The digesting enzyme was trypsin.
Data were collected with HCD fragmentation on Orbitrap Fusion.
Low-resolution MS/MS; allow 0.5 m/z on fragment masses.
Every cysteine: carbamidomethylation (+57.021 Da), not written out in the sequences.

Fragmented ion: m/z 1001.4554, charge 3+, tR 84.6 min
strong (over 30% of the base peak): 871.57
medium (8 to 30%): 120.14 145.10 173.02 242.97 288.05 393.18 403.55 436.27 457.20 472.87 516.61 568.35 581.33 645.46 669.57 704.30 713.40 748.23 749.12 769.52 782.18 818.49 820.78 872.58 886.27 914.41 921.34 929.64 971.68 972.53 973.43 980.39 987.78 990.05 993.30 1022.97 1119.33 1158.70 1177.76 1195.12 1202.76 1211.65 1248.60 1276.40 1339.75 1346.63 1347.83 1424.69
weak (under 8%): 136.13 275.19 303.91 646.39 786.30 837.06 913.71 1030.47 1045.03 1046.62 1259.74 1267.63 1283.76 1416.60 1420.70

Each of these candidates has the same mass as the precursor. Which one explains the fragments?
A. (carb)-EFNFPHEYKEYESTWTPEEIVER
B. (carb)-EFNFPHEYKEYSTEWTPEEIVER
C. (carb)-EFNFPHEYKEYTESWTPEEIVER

Answer A: (carb)-EFNFPHEYKEYESTWTPEEIVER. The b and y ion matches total 15 for A, 13 for B and 13 for C.

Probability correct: 85%
Fragment annotation: 871.57 [y7]; 1211.65 [y19++]; 972.53 [y8]; 1346.63 [b10-H2O or y11]; 173.02 [b1]; 1158.70 [y9]; 645.46 [y5]; 581.33 [b4]; 120.14 [Imm-F]; 145.10 [a1]; 1202.76 [y19-H2O++]; 1276.40 [y20-H2O++]; 436.27 [y7++]; 472.87 [b7++]; 973.43 [y8 M+1]; 1259.74 [y10]; 1030.47 [y16++]; 136.13 [Imm-Y]; 646.39 [y5 M+1]